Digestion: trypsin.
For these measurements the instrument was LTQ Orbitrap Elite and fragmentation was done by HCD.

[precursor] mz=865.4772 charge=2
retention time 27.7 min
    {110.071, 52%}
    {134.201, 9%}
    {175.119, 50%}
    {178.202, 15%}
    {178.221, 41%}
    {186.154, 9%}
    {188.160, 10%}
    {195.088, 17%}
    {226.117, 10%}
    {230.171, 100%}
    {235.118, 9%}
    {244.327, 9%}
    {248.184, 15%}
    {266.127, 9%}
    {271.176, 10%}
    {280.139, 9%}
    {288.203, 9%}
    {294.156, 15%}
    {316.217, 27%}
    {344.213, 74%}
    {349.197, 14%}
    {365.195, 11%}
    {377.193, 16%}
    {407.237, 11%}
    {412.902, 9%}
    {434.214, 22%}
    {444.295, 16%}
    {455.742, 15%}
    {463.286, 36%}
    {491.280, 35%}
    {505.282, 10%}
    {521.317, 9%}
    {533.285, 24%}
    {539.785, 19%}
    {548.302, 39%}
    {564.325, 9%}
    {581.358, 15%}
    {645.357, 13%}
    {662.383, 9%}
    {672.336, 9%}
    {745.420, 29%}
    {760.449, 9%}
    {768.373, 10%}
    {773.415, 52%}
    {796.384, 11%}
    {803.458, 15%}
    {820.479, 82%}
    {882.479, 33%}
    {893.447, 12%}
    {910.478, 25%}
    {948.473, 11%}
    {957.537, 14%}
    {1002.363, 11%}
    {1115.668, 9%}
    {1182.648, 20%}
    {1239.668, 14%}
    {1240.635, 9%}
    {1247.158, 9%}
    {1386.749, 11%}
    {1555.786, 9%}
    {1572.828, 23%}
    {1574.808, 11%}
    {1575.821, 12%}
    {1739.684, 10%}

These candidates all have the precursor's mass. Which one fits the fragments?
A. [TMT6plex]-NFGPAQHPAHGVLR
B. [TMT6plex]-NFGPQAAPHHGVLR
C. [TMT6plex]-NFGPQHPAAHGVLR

Candidate C. In terms of matched b and y ions, the counts are 13 for A, 14 for B and 17 for C.

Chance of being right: 0.99
Fragment assignments:
* 175.119 = y1
* 288.203 = y2
* 444.295 = y4
* 581.358 = y5
* 820.479 = y8
* 957.537 = y9
* 1182.648 = y11
* 1239.668 = y12
* 1386.749 = y13
* 344.213 = b1
* 491.280 = b2
* 548.302 = b3
* 645.357 = b4
* 773.415 = b5
* 910.478 = b6
* 539.785 = b8²⁺
* 672.336 = b11²⁺
* 271.176 = y2-NH3
* 564.325 = y5-NH3
* 803.458 = y8-NH3
* 893.447 = b6-NH3
* 316.217 = a1
* 463.286 = a2
* 745.420 = a5
* 882.479 = a6
* 195.088 = internal HG
* 226.117 = internal PQ
* 235.118 = internal HP
* 280.139 = internal AAH
* 294.156 = internal HGV
* 365.195 = internal AHGV
* 377.193 = internal HPAA
* 407.237 = internal HGVL
* 434.214 = internal QHPA
* 533.285 = internal PAAHGV
* 110.071 = H immonium
* 230.171 = intact tag